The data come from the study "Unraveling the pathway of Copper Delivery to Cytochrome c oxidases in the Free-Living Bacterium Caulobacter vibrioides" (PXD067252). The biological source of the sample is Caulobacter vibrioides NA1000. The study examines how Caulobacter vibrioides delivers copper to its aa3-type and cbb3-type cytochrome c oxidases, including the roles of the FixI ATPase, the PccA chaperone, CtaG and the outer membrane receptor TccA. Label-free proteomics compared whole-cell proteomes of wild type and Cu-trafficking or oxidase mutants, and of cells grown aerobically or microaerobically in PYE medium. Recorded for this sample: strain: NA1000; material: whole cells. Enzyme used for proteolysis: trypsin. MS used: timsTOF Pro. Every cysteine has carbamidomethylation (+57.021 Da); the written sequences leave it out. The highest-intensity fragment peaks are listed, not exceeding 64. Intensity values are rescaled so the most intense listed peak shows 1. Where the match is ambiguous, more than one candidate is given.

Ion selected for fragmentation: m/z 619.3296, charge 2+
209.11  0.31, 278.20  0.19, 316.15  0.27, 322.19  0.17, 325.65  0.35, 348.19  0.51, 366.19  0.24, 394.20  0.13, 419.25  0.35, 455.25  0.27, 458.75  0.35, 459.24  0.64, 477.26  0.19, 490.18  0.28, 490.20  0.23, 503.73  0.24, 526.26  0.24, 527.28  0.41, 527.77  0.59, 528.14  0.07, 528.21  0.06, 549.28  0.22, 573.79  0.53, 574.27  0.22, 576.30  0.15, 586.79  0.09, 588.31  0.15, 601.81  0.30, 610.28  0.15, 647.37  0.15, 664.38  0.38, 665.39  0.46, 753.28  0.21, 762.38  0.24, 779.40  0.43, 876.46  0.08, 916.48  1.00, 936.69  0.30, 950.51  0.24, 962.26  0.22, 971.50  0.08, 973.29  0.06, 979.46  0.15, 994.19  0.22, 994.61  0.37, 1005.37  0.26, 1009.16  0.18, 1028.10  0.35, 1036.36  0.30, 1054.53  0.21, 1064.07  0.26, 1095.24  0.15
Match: LAHHDPLAHAR
Confidence: highly likely
Molecular formula: C54H84N20O14; Calculated monoisotopic mass: 1236.6476 Da; Precursor mass error: -2.4 ppm; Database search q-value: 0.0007; Protein: Cobaltochelatase subunit CobT (CCNA_00708, A0A0H3C7M1)
Fragment matches: 322.19 is b3, 366.19 is y3-NH3, 458.75 is y8^2, 459.24 is b4, 527.28 is y9^2, 574.27 is b5, 647.37 is y6-NH3, 664.38 is y6, 762.38 is y7-NH3, 916.48 is y8